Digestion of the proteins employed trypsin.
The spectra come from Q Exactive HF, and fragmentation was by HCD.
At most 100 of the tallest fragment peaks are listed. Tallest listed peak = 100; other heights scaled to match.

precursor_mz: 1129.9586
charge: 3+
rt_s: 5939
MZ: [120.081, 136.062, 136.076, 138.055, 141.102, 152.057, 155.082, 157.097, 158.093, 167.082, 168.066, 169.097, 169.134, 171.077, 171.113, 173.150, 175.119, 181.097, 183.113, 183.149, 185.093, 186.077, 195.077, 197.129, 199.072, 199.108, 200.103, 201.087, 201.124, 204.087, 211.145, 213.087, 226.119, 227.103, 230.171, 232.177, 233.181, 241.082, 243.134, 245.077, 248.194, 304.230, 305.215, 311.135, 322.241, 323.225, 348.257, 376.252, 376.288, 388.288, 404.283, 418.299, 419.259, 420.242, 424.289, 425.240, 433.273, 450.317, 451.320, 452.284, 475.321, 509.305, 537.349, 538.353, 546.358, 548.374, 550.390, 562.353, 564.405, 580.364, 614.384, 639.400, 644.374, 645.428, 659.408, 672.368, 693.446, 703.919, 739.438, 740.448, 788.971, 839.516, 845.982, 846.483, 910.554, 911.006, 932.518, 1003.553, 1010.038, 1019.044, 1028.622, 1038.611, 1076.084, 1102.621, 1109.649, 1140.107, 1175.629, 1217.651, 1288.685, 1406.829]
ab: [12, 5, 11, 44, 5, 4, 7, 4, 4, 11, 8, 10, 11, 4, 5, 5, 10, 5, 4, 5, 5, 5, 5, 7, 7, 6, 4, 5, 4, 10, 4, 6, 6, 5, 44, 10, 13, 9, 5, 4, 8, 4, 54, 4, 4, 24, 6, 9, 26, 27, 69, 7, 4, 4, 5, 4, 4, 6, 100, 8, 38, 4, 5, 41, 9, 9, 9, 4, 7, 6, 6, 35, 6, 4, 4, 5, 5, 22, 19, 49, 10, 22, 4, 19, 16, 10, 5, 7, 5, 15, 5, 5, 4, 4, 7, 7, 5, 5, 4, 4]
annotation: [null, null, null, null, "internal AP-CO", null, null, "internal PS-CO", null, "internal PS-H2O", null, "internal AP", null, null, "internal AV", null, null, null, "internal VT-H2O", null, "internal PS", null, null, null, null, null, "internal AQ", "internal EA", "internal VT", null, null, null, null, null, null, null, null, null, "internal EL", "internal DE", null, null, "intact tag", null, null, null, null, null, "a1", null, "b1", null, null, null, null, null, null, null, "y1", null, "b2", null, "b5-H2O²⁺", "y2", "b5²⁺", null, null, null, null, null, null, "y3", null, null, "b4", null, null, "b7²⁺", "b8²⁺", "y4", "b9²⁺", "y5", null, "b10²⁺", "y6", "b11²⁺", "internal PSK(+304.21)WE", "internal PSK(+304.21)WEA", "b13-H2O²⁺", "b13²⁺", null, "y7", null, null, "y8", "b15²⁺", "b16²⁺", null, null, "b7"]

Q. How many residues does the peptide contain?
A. Residues: 23.

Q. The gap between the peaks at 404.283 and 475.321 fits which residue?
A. Gap of 71.038 observed, consistent with residue mass 71.037 for alanine (A).

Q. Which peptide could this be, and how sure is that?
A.
- (+304.21)-VAPSK(+304.21)WEAVDESELEAQAVTTSK(+304.21)	near certain, 99%

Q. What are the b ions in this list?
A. b1, b2, b4, b5, b7, b8, b9, b10, b11, b13, b15 and b16.